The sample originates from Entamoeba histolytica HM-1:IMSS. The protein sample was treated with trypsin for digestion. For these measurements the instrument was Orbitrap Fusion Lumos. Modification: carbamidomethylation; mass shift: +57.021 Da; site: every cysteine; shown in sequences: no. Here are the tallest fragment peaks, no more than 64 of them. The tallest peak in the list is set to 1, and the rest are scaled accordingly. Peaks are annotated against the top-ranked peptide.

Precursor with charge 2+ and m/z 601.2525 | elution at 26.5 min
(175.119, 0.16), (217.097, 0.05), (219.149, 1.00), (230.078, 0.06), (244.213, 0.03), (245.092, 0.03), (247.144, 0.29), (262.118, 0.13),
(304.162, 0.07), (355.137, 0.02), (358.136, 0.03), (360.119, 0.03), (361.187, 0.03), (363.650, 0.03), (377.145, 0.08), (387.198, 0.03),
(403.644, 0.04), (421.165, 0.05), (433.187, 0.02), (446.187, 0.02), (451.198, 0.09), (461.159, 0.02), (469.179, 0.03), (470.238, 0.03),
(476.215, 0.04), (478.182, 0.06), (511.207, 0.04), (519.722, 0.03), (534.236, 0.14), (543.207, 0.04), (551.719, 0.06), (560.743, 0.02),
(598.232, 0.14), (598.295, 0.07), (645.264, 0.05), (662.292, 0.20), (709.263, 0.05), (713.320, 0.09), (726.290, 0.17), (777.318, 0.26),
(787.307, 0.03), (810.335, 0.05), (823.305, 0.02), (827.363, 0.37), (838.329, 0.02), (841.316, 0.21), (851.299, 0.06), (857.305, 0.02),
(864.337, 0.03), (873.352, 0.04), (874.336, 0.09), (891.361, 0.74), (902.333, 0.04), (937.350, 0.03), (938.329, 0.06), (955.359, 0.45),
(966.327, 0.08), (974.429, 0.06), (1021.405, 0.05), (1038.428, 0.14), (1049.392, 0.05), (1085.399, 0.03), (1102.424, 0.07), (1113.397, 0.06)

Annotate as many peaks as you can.
175.119  y1 +R
304.162  y2 +E
451.198  y3 +M[+15.9949]
598.232  y4 +M[+15.9949]
726.290  y5 +Q
363.650  y5^2
841.316  y6 +D
421.165  y6^2
955.359  y7 +N
478.182  y7^2
1102.424  y8 +F
551.719  y8^2
247.144  b2 +VF
361.187  b3 +N
476.215  b4 +D
387.198  y3-64
433.187  y3-18
534.236  y4-64
662.292  y5-64
709.263  y5-17
355.137  y5-17^2
777.318  y6-64
823.305  y6-18
891.361  y7-64
937.350  y7-18
938.329  y7-17
446.187  y7-64^2
469.179  y7-18^2
1038.428  y8-64
1085.399  y8-17
519.722  y8-64^2
543.207  y8-17^2
219.149  a2
230.078  internal ND
262.118  internal FN
358.136  internal NDQ
377.145  internal FND

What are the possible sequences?
#1 VFNDQM[+15.9949]M[+15.9949]ER - 0.99

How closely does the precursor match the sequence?
Since the calculated m/z is 601.2524, the error works out to +0.1 ppm.

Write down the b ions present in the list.
b2, b3 and b4.

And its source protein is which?
Type A flavoprotein, putative (EHI_096710, B1N2F9), residues 179 to 187.